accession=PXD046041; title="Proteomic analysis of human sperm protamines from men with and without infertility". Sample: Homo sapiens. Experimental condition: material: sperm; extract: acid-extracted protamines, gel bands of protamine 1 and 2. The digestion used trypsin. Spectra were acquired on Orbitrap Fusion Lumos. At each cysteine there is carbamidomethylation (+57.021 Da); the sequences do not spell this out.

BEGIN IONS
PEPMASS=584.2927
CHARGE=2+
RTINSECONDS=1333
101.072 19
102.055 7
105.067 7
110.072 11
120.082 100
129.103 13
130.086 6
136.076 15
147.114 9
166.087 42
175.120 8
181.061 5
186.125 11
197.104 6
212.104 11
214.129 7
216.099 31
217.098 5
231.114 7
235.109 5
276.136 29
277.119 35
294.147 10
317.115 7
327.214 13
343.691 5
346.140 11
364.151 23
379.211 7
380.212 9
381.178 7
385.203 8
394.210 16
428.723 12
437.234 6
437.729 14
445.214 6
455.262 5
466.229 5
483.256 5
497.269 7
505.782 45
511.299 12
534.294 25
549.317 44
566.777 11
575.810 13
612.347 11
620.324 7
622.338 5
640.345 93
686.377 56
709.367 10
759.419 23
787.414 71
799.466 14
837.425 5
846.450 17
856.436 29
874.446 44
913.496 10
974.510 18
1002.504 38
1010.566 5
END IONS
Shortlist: {"GRLPSEFSQF": "confident"}
Calculated monoisotopic mass: 1166.5720 Da
Backbone bonds with an ion: 7 of 9
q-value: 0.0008
Organism: Homo sapiens
Peptide ends: one end was not made by the enzyme
Residues the ladder does not order: G1-R2, P4-S5
Ions assigned:
y1 +F	166.09
y2 +Q	294.15
y3 +S	381.18
b2 +GR	214.13
b3 +L	327.21
b5 +PS	511.30
b6 +E	640.35
b7 +F	787.41
b7^2	394.21
b8 +S	874.45
b8^2	437.73
b9 +Q	1002.50
y2-H2O	276.14
y2-NH3	277.12
y3-NH3	364.15
b2-NH3	197.10
b6-H2O	622.34
b7-H2O^2	385.20
b8-H2O	856.44
b8-H2O^2	428.72
a6	612.35
a7	759.42
a8	846.45
a9	974.51
SQ internal	216.10
FS-H2O internal	217.10
FS internal	235.11
imm Q	101.07
imm E	102.06
imm F	120.08